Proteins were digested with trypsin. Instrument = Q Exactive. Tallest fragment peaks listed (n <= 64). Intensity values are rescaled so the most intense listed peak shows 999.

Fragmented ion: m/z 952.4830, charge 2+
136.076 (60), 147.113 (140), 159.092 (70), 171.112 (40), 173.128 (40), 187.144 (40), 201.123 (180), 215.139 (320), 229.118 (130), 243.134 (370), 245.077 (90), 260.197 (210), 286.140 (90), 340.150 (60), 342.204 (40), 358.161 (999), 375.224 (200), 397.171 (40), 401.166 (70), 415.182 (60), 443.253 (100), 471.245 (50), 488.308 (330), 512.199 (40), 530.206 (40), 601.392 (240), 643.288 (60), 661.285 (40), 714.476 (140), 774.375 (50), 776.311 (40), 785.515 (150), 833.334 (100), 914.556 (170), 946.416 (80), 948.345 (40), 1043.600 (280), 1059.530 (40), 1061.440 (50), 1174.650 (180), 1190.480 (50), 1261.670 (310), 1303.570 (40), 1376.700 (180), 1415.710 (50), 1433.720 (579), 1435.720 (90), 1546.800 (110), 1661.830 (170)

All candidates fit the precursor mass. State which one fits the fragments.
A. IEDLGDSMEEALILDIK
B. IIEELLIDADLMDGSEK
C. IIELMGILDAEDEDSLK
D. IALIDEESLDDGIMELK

Best fit: A
b and y ions matched: 20 for A, 1 for B, 2 for C and 2 for D.

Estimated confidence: near certain, 99%
Assigned peaks: 147.11 y1 | 260.20 y2 | 375.22 y3 | 488.31 y4 | 601.39 y5 | 714.48 y6 | 785.52 y7 | 914.56 y8 | 1043.60 y9 | 1261.67 y11 | 1376.70 y12 | 1433.72 y13 | 1546.80 y14 | 1661.83 y15 | 243.13 b2 | 358.16 b3 | 471.25 b4 | 643.29 b6 | 1190.48 b11 | 1303.57 b12 | 1415.71 y13-18 | 340.15 b3-18 | 215.14 a2 | 443.25 a4 | 171.11 int. LG | 201.12 int. DL-28 | 229.12 int. DL | 245.08 int. ED | 286.14 int. DLG | 342.20 int. ILD | 401.17 int. DLGD | 415.18 int. EDLG